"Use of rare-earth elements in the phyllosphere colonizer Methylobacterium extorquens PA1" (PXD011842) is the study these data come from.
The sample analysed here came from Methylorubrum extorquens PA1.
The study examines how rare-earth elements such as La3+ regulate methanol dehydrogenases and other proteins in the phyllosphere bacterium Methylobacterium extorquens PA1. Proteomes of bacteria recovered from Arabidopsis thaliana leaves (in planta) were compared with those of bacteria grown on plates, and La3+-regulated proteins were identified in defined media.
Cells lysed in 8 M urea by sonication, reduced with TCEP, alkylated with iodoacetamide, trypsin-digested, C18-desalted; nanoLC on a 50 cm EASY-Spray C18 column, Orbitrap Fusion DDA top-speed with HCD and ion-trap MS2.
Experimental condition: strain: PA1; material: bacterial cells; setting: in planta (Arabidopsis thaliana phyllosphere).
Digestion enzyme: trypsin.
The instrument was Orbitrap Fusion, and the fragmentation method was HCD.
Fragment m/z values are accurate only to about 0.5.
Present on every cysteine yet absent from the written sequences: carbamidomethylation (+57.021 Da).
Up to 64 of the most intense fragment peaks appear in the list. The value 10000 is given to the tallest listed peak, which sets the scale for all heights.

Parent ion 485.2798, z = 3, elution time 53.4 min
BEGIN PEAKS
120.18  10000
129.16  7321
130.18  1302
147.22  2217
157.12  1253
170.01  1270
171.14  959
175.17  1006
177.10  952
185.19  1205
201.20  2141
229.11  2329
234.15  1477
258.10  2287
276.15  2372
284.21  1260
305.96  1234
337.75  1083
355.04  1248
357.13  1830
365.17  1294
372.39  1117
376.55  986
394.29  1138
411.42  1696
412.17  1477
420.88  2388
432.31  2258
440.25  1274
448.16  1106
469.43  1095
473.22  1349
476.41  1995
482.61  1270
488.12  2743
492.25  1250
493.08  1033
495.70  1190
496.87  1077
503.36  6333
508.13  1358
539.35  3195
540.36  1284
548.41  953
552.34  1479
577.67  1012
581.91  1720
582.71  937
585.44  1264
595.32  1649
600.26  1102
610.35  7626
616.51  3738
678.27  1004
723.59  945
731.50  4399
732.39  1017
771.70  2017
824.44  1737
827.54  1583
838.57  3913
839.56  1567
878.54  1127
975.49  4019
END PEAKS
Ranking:
- KPDVVAIDIAGVEK - very strong
Monoisotopic mass: 1452.8188 Da
Precursor mass error: -0.8 ppm
Bond coverage: 9 of 13
From protein: Probable acid stress chaperone HdeA (hdeA, A0AAX3WDN8)
Organism: Methylorubrum extorquens
Neutral mass: 1452.818 Da
Residues whose order the peaks leave open: K1-V4, G11-V12
Ions assigned:
BEGIN PEAKS
120.18  10000 "?"
129.16  7321 "y1-H2O"
130.18  1302 "?"
147.22  2217 "y1"
157.12  1253 "?"
170.01  1270 "?"
171.14  959 "?"
175.17  1006 "?"
177.10  952 "?"
185.19  1205 "?"
201.20  2141 "?"
229.11  2329 "?"
234.15  1477 "?"
258.10  2287 "?"
276.15  2372 "y2"
284.21  1260 "?"
305.96  1234 "b6^2"
337.75  1083 "?"
355.04  1248 "?"
357.13  1830 "?"
365.17  1294 "?"
372.39  1117 "?"
376.55  986 "?"
394.29  1138 "?"
411.42  1696 "?"
412.17  1477 "?"
420.88  2388 "?"
432.31  2258 "y4"
440.25  1274 "b4"
448.16  1106 "?"
469.43  1095 "?"
473.22  1349 "?"
476.41  1995 "b9^2"
482.61  1270 "?"
488.12  2743 "?"
492.25  1250 "?"
493.08  1033 "?"
495.70  1190 "?"
496.87  1077 "?"
503.36  6333 "y5"
508.13  1358 "y10^2"
539.35  3195 "b5"
540.36  1284 "?"
548.41  953 "?"
552.34  1479 "?"
577.67  1012 "?"
581.91  1720 "?"
582.71  937 "?"
585.44  1264 "?"
595.32  1649 "?"
600.26  1102 "?"
610.35  7626 "b6"
616.51  3738 "y6"
678.27  1004 "?"
723.59  945 "b7"
731.50  4399 "y7"
732.39  1017 "y7 M+1"
771.70  2017 "?"
824.44  1737 "?"
827.54  1583 "y8-NH3"
838.57  3913 "b8"
839.56  1567 "b8 M+1"
878.54  1127 "?"
975.49  4019 "?"
END PEAKS